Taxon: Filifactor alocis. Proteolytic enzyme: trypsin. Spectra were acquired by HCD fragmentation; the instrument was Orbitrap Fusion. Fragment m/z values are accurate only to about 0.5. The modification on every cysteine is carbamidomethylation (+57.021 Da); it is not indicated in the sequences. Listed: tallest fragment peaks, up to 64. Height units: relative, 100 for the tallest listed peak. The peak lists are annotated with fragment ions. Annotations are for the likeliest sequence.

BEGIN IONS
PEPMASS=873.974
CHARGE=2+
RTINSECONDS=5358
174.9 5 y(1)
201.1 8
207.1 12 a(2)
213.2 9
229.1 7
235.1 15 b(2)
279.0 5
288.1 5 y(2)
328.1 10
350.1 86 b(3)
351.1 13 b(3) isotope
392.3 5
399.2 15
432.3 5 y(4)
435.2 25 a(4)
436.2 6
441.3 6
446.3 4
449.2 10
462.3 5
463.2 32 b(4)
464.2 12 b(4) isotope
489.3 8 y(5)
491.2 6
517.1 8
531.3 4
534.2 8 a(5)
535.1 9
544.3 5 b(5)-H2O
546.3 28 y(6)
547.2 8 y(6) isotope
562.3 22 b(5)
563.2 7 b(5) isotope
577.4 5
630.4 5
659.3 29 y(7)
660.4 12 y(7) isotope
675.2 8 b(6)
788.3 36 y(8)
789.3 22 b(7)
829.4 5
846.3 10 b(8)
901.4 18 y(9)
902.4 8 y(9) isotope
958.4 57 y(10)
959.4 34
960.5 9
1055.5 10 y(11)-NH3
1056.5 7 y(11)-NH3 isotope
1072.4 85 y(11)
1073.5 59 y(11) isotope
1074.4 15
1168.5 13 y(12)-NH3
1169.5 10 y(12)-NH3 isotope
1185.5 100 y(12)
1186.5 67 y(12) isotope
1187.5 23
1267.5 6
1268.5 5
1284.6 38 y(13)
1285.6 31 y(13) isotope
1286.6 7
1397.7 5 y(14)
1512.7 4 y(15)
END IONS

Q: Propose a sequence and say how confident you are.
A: AYDIVLNGIELGGGSIR (prob. 99%)

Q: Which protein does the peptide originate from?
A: Aspartate--tRNA ligase (aspS, D6GSA9), residues 478 to 494.

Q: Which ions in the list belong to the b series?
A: b2, b3, b4, b5, b6, b7 and b8.